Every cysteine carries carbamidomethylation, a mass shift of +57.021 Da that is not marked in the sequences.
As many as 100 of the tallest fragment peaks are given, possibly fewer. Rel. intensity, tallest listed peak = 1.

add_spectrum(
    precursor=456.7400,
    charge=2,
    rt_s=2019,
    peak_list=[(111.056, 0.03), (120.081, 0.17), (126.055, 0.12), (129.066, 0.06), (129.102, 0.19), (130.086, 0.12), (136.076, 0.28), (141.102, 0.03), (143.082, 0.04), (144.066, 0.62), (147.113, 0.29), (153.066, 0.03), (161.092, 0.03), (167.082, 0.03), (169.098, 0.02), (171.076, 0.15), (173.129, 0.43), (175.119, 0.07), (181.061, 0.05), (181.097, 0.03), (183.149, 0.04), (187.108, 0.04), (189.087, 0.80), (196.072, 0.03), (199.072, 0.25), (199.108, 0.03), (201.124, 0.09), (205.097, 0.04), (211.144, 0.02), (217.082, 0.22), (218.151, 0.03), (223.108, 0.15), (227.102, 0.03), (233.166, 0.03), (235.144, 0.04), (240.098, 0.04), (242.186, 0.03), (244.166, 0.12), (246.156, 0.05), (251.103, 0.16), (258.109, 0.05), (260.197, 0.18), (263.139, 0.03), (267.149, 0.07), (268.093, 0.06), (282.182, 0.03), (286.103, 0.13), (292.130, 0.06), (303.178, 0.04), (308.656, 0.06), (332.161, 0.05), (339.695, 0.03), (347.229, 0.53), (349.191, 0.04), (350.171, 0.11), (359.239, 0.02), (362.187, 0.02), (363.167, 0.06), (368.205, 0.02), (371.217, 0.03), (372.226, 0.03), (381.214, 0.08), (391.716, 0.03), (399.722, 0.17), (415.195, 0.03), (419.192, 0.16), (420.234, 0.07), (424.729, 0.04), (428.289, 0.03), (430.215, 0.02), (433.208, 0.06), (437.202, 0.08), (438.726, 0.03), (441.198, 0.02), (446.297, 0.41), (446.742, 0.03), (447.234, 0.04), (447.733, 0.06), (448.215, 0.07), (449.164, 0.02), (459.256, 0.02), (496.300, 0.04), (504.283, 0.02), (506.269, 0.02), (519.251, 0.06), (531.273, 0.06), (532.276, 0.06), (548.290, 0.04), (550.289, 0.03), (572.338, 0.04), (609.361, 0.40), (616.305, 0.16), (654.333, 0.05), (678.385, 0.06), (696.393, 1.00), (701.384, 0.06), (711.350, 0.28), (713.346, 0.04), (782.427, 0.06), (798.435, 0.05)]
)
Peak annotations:
- y1-H2O, 129.10
- y1-NH3, 130.09
- immonium Y, 136.08
- y1, 147.11
- int VS-H2O, 169.10
- int SL-CO, 173.13
- int VS, 187.11
- a2, 189.09
- b2-H2O, 199.07
- int SL, 201.12
- b2, 217.08
- int SY-CO, 223.11
- int YV-CO, 235.14
- y2-H2O, 242.19
- int SY, 251.10
- y2, 260.20
- int YV, 263.14
- b3-H2O, 286.10
- int SYV-H2O, 332.16
- y6-H2O²⁺, 339.70
- y3, 347.23
- int SYV, 350.17
- y4-H2O, 428.29
- int SYVS, 437.20
- y4, 446.30
- p-H2O²⁺, 447.73
- b4-H2O, 449.16
- y5, 609.36
- y6-H2O, 678.39
- y6, 696.39
Proposed sequence: DTSYVSLK
Probability: 0.99
Elemental formula: C40H65N9O15
Backbone bonds with an ion: 6 of 7
Source protein: C-reactive protein (CRP, P02741)
Location: 34-41
Organism: Homo sapiens
Precursor neutral mass: 911.465 Da
Residues whose order the peaks leave open: D1-T2

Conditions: Organism(s): Homo sapiens. Precursors were fragmented using HCD.